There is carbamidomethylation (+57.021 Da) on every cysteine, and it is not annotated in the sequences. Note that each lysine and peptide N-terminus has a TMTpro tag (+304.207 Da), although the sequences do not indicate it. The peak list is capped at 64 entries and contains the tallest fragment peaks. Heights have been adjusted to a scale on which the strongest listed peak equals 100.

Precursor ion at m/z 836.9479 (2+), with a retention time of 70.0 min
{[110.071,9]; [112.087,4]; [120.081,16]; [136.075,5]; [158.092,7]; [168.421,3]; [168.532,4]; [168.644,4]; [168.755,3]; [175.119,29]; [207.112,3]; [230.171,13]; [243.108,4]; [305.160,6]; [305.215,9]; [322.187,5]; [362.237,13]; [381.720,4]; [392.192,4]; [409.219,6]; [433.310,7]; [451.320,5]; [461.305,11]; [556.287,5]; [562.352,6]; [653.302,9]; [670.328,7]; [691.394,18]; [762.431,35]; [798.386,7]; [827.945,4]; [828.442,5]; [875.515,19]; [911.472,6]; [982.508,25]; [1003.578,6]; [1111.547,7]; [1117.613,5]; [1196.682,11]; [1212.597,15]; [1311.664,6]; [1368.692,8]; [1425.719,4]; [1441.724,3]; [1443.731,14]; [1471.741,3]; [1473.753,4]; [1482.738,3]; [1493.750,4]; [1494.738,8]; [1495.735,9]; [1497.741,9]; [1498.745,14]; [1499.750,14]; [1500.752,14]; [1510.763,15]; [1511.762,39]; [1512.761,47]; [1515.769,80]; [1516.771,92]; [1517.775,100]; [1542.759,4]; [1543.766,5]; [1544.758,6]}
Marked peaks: 175.119 y(1), 322.187 y(2), 409.219 y(3), 556.287 y(4), 670.328 y(5), 798.386 y(6), 911.472 y(7), 982.508 y(8), 1111.547 y(9), 1212.597 y(10), 1311.664 y(11), 362.237 b(1), 461.305 b(2), 562.352 b(3), 691.394 b(4), 762.431 b(5), 875.515 b(6), 1003.578 b(7), 1117.613 b(8), 158.092 y(1)-NH3, 305.160 y(2)-NH3, 392.192 y(3)-NH3, 653.302 y(5)-NH3, 433.310 a(2), 827.945 parent-H2O(2+), 828.442 parent-NH3(2+), 112.087 imm. R-NH3, 120.081 imm. F, 305.215 whole tag
Top hit: GVTEAIQNFSFR (confidence 90%)
Chemical formula: C69[13C]7H118N18[15N]2O22; Calculated monoisotopic mass: 1671.8905 Da; Precursor error: -5.5 ppm; Share of listed intensity explained: 35%; Observed mass: 1671.881 Da

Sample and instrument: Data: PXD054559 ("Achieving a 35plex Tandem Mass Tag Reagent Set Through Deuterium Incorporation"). The sample derives from Homo sapiens. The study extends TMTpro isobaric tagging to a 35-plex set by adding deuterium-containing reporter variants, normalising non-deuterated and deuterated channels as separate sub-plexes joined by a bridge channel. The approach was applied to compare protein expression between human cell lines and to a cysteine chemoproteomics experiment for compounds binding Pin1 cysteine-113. Recorded for this sample: material: cells. The enzyme used for digestion was trypsin. The peptide ions were fragmented by HCD.